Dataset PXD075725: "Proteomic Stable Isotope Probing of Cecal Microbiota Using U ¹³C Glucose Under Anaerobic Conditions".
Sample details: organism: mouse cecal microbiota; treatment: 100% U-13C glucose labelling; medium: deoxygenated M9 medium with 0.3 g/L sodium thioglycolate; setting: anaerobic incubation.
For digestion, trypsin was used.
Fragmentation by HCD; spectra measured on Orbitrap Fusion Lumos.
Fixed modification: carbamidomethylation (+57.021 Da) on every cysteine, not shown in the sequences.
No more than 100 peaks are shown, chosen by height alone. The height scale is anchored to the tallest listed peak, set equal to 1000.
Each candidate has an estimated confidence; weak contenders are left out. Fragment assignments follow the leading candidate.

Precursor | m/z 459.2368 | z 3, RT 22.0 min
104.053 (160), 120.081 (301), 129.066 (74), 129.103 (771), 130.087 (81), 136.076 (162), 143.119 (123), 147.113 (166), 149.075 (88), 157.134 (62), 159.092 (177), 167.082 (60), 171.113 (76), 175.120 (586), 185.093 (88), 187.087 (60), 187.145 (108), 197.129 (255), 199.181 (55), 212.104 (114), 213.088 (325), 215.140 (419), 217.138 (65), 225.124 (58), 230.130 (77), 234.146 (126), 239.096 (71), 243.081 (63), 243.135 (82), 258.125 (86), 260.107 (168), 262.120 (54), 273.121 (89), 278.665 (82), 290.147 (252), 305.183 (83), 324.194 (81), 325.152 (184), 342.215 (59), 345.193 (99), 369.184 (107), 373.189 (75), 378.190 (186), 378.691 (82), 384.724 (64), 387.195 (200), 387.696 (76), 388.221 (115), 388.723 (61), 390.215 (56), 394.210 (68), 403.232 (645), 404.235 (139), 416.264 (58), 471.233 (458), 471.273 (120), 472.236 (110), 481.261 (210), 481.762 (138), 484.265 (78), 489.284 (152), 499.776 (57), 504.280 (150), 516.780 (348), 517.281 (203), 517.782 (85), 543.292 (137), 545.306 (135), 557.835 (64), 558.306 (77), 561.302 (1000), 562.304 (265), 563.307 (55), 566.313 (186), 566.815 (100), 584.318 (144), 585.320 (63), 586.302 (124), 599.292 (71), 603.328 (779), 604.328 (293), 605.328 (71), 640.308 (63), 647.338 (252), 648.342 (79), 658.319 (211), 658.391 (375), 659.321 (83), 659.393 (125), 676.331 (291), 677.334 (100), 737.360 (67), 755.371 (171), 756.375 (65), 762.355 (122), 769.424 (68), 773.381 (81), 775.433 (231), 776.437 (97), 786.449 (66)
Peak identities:
* 175.120 = y(1) +R
* 290.147 = y(2) +D
* 403.232 = y(3) +L
* 504.280 = y(4) +T
* 561.302 = y(5) +G
* 676.331 = y(6) +D
* 773.381 = y(7) +P
* 387.195 = y(7)++
* 342.215 = b(4)
* 489.284 = b(5) +F
* 603.328 = b(6) +N
* 273.121 = y(2)-NH3
* 543.292 = y(5)-H2O
* 658.319 = y(6)-H2O
* 755.371 = y(7)-H2O
* 378.190 = y(7)-H2O++
* 471.273 = b(5)-H2O
* 586.302 = b(6)-NH3
* 390.215 = internal KFN
* 120.081 = imm. F
* 378.691 = y(7)-H2O++ iso1
* 387.696 = y(7)++ iso1
* 404.235 = y(3) iso1
* 562.304 = y(5) iso1
* 563.307 = y(5) iso2
* 604.328 = b(6) iso1
* 605.328 = b(6) iso2
* 659.321 = y(6)-H2O iso1
* 677.334 = y(6) iso1
* 756.375 = y(7)-H2O iso1
Proposed peptide: GGVKFNPDGTLDR [very high]
Formula: C59H94N18O20 | Calculated monoisotopic mass: 1374.6892 Da | Precursor error: -0.4 ppm | Explained intensity: 42% | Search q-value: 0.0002 | Measured neutral mass: 1374.689 Da | Order not fixed by the main ion series: G1-K4
Likely co-fragmented peptide: ARQDIPNFQYDAHTR, charge 4, m/z 458.73; its peaks: b(4) 471.233, y(4) 484.265, b(5) 584.318, y(5) 599.292, y(6) 762.355